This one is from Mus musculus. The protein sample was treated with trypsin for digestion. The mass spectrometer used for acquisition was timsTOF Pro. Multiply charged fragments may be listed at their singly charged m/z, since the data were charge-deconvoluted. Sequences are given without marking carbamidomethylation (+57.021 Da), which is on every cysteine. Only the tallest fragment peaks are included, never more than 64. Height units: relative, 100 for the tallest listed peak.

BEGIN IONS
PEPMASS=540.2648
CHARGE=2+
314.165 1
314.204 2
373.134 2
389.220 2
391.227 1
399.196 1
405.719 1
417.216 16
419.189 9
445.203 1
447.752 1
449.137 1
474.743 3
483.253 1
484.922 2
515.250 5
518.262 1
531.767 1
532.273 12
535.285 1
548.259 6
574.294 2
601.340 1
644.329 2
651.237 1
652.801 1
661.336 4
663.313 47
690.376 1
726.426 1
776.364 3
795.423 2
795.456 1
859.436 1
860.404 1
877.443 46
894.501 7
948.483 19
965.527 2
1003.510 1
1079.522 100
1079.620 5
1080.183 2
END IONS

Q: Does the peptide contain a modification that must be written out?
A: Reportable modification: yes; hydroxyisobutyrylation on K3.

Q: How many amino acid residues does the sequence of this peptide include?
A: It contains 8 residues.

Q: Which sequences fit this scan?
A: MAK(+86.04)MIDER
Assignment confidence: good
Could also be: n/a

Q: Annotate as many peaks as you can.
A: a_3 389.220; b_3 417.216; y_3 419.189; y_7(2+) 474.743; y_4-NH3 515.250; y_4 532.273; b_4 548.259; b_5 661.336; y_5 663.313; b_6 776.364; y_6-H2O 859.436; y_6 877.443; y_7 948.483; prec 1079.522

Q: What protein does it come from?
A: Vinculin (Vcl, Q64727), residues 171 to 178.

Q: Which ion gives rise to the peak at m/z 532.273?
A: What appears at m/z 532.273 is y_4, namely the last 4 residues (IDER), charge 1+.